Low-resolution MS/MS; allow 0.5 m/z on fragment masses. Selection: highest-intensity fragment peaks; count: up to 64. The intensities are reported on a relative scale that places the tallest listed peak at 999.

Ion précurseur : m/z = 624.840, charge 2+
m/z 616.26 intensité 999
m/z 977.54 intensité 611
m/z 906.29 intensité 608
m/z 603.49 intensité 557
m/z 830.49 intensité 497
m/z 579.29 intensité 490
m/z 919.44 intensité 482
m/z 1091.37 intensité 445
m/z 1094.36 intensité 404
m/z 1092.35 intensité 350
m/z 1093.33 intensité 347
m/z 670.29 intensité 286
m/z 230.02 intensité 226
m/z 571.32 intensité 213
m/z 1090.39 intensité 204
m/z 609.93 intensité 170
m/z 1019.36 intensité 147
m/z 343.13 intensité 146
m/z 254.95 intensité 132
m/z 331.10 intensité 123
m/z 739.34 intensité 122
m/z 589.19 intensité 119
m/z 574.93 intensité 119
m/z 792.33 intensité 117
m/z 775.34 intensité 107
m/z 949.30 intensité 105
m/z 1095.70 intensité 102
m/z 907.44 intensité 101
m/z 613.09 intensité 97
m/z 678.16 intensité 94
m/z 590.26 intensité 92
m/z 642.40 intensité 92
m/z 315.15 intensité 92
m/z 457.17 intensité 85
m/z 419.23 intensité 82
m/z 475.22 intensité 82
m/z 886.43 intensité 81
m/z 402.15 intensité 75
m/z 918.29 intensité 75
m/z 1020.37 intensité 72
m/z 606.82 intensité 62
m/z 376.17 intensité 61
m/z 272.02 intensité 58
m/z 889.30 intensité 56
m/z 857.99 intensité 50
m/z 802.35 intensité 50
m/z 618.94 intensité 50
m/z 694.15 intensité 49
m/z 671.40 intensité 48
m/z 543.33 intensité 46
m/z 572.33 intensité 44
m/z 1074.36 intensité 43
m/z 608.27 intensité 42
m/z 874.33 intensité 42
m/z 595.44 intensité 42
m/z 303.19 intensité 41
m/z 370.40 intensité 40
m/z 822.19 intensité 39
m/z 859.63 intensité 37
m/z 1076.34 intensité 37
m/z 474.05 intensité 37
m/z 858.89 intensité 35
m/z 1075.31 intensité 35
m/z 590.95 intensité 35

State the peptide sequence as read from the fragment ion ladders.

For the precursor at m/z 624.840 in charge state 2+, the neutral mass is 1247.665 Da.

The y ions, taken from the C-terminus, build up from water plus a proton (19.018):
y2 272.02: +253.00 = a gap that fits P + R (order open)
y3 419.23: +147.21 = F
y4 579.29: +160.06 = C(+57.02)
y5 678.16: +98.87 = V
y6 792.33: +114.17 = N
y7 906.29: +113.96 = N
Last y ion to MH+: 342.38 = L/I with the terminal +229.16

b-ion ladder, read starting at the N-terminus, from a single proton (1.007):
b1 343.13: +342.12 = L/I with the terminal +229.16
b2 457.17: +114.04 = N
b3 571.32: +114.15 = N
b4 670.29: +98.97 = V
b5 830.49: +160.20 = C(+57.02)
b6 977.54: +147.05 = F
b7 1074.36: +96.82 = P
What remains between the final b ion and the whole peptide (MH+, less water)? 156.30 = R

For the matched peptide, [+229.1629]-INNVC[+57.0215]FPR, the calculated mass is 1247.665 Da. These steps cannot tell L from I.

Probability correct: 99%
Matched peaks:
| m/z | ion |
|---|---|
| 272.02 | y2 |
| 315.15 | a1 |
| 343.13 | b1 |
| 402.15 | y3-NH3 |
| 419.23 | y3 |
| 457.17 | b2 |
| 543.33 | a3 |
| 571.32 | b3 |
| 572.33 | b3 isotope |
| 579.29 | y4 |
| 616.26 | precursor-H2O++ |
| 642.40 | a4 |
| 670.29 | b4 |
| 671.40 | b4 isotope |
| 678.16 | y5 |
| 775.34 | y6-NH3 |
| 792.33 | y6 |
| 802.35 | a5 |
| 830.49 | b5 |
| 889.30 | y7-NH3 |
| 906.29 | y7 |
| 907.44 | y7 isotope |
| 977.54 | b6 |
| 1074.36 | b7 |
| 1075.31 | b7 isotope |